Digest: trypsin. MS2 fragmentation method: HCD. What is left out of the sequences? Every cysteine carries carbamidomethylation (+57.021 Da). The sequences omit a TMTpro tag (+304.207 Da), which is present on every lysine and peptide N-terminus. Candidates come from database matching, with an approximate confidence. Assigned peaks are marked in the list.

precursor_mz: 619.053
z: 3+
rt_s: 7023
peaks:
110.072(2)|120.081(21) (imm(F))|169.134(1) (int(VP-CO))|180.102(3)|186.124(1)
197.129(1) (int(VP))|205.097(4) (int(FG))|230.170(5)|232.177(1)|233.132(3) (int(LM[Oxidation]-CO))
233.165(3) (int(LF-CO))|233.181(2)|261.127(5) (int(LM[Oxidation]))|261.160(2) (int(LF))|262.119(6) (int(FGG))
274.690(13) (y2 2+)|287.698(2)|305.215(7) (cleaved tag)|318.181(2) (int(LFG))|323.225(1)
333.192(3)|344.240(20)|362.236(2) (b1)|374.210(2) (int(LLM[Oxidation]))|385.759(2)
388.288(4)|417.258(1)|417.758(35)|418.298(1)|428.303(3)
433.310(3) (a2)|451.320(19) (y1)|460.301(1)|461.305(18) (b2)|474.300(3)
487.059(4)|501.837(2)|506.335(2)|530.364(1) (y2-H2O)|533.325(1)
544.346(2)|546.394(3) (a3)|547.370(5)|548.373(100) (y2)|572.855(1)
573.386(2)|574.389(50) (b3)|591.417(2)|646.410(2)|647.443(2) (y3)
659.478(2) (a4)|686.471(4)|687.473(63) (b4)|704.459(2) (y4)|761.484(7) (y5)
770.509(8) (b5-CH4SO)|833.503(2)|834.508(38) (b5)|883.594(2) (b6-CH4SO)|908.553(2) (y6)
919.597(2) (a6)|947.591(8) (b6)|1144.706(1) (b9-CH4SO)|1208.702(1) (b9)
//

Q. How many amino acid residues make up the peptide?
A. Residues: 12.

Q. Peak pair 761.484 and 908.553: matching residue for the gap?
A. Observed difference: 147.069. Matching residue: phenylalanine (F). Residue mass: 147.068.

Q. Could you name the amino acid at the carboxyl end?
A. It is lysine (K).

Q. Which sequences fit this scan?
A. GVLLM[Oxidation]LFGGVPK
P(correct): 0.99
Alternatives: n/a

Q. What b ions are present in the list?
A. b1, b2, b3, b4, b5, b6 and b9.

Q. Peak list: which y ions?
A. y1, y2, y3, y4, y5 and y6.

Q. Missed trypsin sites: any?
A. Zero.

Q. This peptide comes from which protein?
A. DNA replication licensing factor MCM6 (MCM6, Q14566, Homo sapiens), residues 367 to 378.